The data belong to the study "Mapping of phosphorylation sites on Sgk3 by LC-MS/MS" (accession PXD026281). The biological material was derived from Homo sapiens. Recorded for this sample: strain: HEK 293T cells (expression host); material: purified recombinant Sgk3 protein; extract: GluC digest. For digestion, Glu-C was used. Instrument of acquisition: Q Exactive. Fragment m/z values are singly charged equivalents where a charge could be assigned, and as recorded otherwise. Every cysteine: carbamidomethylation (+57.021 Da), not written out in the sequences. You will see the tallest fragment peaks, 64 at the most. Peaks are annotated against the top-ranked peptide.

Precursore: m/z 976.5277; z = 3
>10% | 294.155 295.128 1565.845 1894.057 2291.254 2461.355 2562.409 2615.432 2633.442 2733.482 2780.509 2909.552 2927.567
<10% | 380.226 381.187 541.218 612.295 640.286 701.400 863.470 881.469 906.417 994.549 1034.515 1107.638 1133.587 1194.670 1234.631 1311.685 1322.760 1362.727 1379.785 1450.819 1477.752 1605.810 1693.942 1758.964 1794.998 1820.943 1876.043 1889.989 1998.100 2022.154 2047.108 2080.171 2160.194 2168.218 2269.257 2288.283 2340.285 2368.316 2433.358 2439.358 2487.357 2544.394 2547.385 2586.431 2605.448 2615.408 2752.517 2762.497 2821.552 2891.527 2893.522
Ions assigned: {"y2+ +FE": 295.128, "y9+": 906.417, "y10+ +K": 1034.515, "y11+ +V": 1133.587, "y12+ +T": 1234.631, "y13+ +K": 1362.727, "y14+ +D": 1477.752, "y16+ +GA": 1605.810, "y18+ +SK": 1820.943, "y20+ +LL": 2047.108, "y21+ +L": 2160.194, "y22+ +K": 2288.283, "y24+ +CV": 2547.385, "y26+ +VS": 2733.482, "b3+ +GHV": 294.155, "b4+ +S": 381.187, "b5+ +C": 541.218, "b6+ +V": 640.286, "b8+ +KL": 881.469, "b9+ +L": 994.549, "b10+ +L": 1107.638, "b11+ +S": 1194.670, "b12+ +K": 1322.760, "b13+ +G": 1379.785, "b14+ +A": 1450.819, "b15+ +D": 1565.845, "b16+ +K": 1693.942, "b17+ +T": 1794.998, "b18+ +V": 1894.057, "b19+ +K": 2022.154, "b22+ +GPD": 2291.254, "b24+ +GL": 2461.355, "b25+ +T": 2562.409, "b26+ +A": 2633.442, "b27+ +F": 2780.509, "b18-H2O+": 1876.043, "b25-H2O+": 2544.394, "b26-H2O+": 2615.432, "b27-H2O+": 2762.497, "a6+": 612.295, "a24+": 2433.358, "a26+": 2605.448, "a27+": 2752.517, "parent+": 2927.567}
Top candidate: GHVSCVKLLLSKGADKTVKGPDGLTAFE (confident)
Mods: only the fixed ones
Elemental formula: C129H215N35O40S
Calculated mass: 2926.5586 Da
Intensity explained: 83%
Cleavages seen: 23 of 27
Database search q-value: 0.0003
Organism: Homo sapiens
Order taken from the database: G1-H2, G20-D22, G23-L24